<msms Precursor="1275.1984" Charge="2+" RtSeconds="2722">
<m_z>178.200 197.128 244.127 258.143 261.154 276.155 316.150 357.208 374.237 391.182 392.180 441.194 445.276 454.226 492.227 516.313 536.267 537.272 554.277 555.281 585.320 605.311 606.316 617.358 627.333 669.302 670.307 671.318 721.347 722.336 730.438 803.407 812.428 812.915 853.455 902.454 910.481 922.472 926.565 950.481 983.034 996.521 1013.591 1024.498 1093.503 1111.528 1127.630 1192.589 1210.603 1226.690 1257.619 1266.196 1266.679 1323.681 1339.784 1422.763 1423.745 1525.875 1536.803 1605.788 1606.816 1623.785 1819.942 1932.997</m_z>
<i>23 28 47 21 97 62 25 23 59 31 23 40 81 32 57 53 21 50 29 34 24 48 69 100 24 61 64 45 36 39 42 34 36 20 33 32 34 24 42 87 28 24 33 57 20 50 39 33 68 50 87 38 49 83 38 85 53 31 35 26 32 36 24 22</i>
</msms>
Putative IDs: {"LGTEALSTNHSVIVNSPVITAAINK": "firm, 99%"}
Mods: none
Theoretical neutral mass: 2548.3861 Da
Share of listed intensity explained: 57%
Bond coverage: 14 of 24
Measured neutral mass: 2548.382 Da
Order not shown by the fragments: L1-L6, S7-H10, P17-V18, N24-K25
Labelled peaks:
261.15	y2
374.24	y3
445.28	y4
516.31	y5
617.36	y6
730.44	y7
926.57	y9
1013.59	y10
1127.63	y11
1226.69	y12
1339.78	y13
1525.88	y15
983.03	y19(2+)
585.32	b6
1024.50	b10
1111.53	b11
1210.60	b12
1323.68	b13
1422.76	b14
1536.80	b15
812.43	b16(2+)
1819.94	b18
910.48	b18(2+)
1933.00	b19
244.13	y2-NH3
357.21	y3-NH3
454.23	b5-H2O
1093.50	b11-H2O
1192.59	b12-H2O
1605.79	b16-H2O
1606.82	b16-NH3
803.41	b16-H2O(2+)
1266.20	precursor-H2O(2+)
1266.68	precursor-NH3(2+)
197.13	internal-PV

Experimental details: Sample details: run type: standard. Fragmentation technique: HCD. Sample: chemically synthesised peptides.